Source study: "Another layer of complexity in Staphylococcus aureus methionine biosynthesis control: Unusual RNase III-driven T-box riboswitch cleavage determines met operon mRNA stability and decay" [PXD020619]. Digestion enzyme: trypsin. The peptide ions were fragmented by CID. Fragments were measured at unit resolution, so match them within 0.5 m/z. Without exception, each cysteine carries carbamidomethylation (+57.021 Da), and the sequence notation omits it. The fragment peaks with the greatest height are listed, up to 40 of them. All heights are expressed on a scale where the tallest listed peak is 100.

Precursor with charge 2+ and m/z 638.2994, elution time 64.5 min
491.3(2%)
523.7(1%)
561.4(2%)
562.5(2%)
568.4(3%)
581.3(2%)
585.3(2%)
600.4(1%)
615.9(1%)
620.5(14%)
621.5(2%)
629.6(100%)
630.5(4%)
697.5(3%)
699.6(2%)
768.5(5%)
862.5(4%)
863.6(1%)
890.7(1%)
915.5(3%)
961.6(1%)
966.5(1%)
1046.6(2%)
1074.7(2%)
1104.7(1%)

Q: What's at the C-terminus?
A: K, that is, lysine.

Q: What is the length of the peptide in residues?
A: Peptide length = 10 residues.

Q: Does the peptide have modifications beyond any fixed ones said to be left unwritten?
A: Yes. Modification entry: a heavy SILAC label on K10.

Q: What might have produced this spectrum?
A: QTMFAEFEHK[Label:13C(6)15N(2)] [0.99]

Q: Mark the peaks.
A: b5-H2O+ = 561.4; y4+ = 568.4; prec-H2O++ = 629.6; y5+ = 697.5; y6+ = 768.5; y7+ = 915.5; b8-H2O+ = 966.5; y8+ = 1046.6

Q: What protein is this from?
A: Oligopeptidase F (NWMN_0870, A0A0H3KBV6), residues 461 to 470.

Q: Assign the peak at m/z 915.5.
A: The ion y7+ accounts for m/z 915.5: the last 7 residues (FAEFEHK), charge 1+.

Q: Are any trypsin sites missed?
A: Missed cleavages: none.